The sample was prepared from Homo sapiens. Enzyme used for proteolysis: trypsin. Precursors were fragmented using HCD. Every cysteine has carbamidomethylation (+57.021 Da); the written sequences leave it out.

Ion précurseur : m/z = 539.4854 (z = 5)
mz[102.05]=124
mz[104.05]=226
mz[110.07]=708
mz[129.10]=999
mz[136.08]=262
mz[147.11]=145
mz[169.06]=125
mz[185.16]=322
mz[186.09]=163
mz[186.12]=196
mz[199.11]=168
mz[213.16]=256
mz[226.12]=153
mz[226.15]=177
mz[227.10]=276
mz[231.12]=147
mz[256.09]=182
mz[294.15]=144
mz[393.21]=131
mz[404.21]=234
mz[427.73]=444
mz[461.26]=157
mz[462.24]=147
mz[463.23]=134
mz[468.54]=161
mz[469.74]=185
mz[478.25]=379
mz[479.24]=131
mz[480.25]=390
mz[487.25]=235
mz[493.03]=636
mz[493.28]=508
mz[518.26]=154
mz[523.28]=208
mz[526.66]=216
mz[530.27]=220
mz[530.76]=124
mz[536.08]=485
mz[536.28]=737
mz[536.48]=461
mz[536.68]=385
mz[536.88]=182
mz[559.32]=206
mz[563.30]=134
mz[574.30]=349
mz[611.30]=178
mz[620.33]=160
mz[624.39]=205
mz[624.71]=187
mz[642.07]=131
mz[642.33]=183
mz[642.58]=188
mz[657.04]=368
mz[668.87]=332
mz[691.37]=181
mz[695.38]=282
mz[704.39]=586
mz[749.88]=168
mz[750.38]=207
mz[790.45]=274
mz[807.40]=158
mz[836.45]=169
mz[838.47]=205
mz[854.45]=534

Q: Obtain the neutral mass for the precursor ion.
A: Subtract 1.00728 from the m/z and multiply the result by 5: 2692.391 Da.

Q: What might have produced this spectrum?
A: KDVHMPKHPELADKNVPNLHVM(ox)K (firm, 99%)

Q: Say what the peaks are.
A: 147.11 y1, 294.15 y2, 393.21 y3, 530.27 y4, 854.45 y7, 427.73 y7^2, 691.37 y12^2, 574.30 y15^3, 480.25 b4, 611.30 b5, 836.45 b7, 487.25 b8^2, 749.88 b13^2, 129.10 y1-H2O, 790.45 y7-CH4SO, 226.12 b2-H2O, 227.10 b2-NH3, 463.23 b4-NH3, 478.25 b8-H2O^2, 536.08 precursor-NH3^5, 102.05 immonium E, 104.05 immonium M, 110.07 immonium H, 536.28 precursor-NH3^5 13C, 536.48 precursor-NH3^5 13C2, 536.68 precursor-NH3^5 13C3, 750.38 b13^2 13C

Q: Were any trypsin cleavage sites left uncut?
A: Yes; the enzyme missed 3, after K1, K7 and K14.